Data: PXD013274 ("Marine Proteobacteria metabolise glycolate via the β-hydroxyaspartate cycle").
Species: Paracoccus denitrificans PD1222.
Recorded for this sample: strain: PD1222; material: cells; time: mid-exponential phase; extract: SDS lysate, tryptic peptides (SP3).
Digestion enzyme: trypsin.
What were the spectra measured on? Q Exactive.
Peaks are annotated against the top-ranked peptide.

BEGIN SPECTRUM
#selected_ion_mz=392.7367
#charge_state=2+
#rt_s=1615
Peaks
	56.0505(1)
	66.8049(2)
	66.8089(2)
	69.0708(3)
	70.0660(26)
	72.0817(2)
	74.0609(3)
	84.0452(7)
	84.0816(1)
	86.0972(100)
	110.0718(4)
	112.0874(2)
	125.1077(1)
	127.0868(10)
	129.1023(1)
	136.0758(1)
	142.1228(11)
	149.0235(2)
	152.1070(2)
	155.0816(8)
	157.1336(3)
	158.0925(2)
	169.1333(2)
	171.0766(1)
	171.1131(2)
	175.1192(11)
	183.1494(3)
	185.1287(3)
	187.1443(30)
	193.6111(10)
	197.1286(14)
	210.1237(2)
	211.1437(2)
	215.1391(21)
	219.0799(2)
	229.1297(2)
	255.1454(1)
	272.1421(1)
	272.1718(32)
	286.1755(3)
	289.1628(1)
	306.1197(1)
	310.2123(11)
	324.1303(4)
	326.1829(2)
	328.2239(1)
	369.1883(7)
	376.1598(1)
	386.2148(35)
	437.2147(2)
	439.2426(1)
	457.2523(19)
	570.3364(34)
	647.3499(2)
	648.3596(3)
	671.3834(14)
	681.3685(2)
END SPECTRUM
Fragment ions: y1 +R = 175.1192, y3 +GG = 289.1628, y4 +P = 386.2148, y4^2+ = 193.6111, y5 +A = 457.2523, y5^2+ = 229.1297, y6 +L = 570.3364, y7 +T = 671.3834, b2 +IT = 215.1391, b3 +L = 328.2239, y1-NH3 = 158.0925, y4-NH3 = 369.1883, b2-H2O = 197.1286, b3-H2O = 310.2123, a2 = 187.1443, int PG-CO = 127.0868, int PG = 155.0816, int LA-CO = 157.1336, int LA = 185.1287, int TLA = 286.1755, imm. P = 70.0660, imm. T = 74.0609, imm. L/I = 86.0972, imm. R-NH3 = 112.0874
Peptide: ITLAPGGR
Est. probability: 0.99
Molecular formula: C34H61N11O10; Monoisotopic mass: 783.4603 Da; Protein: Phosphoserine phosphatase (Pden_0812, A1B080); Species: Paracoccus denitrificans; Measured neutral mass: 783.459 Da; Order not shown by the fragments: none